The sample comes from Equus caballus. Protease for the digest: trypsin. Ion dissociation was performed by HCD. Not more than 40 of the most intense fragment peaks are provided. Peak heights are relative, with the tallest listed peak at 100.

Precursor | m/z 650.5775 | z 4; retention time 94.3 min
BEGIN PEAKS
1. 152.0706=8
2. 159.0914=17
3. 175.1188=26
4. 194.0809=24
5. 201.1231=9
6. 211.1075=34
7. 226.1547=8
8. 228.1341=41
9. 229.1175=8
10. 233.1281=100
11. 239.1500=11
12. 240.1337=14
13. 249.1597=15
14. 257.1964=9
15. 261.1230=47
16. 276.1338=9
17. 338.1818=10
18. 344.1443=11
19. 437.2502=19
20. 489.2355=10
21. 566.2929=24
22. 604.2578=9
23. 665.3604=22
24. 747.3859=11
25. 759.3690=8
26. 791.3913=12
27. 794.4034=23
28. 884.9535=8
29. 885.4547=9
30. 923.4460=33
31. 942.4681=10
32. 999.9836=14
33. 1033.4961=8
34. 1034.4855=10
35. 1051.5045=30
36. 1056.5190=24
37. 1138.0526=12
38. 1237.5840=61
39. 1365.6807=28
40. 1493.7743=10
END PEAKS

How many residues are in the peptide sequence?
Residue count: 20.

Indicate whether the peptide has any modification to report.
No, there is none to report.

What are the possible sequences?
VQPYLDDFQKKWQEEVEVYR, 99%

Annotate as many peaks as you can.
* 159.0914 = imm W
* 175.1188 = y1
* 201.1231 = LD-CO internal
* 211.1075 = b2-NH3
* 228.1341 = b2
* 229.1175 = LD internal
* 233.1281 = PY-CO internal
* 257.1964 = KK internal
* 261.1230 = PY internal
* 276.1338 = FQ internal
* 338.1818 = y2
* 344.1443 = LDD internal
* 437.2502 = y3
* 489.2355 = PYLD internal
* 566.2929 = y4
* 604.2578 = PYLDD internal
* 665.3604 = y5
* 747.3859 = y11++
* 791.3913 = y18+++
* 794.4034 = y6
* 884.9535 = y13++
* 885.4547 = y13++ iso1
* 923.4460 = y7
* 942.4681 = y14++
* 999.9836 = y15++
* 1033.4961 = y8-H2O
* 1034.4855 = y8-NH3
* 1051.5045 = y8
* 1056.5190 = y16++
* 1138.0526 = y17++
* 1237.5840 = y9
* 1365.6807 = y10
* 1493.7743 = y11

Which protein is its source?
Apolipoprotein A-I (APOA1, A0A9L0RR06), residues 120 to 139.

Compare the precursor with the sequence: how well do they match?
m/z calculated: 650.5761. Resulting error: +2.1 ppm.

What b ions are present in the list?
b2.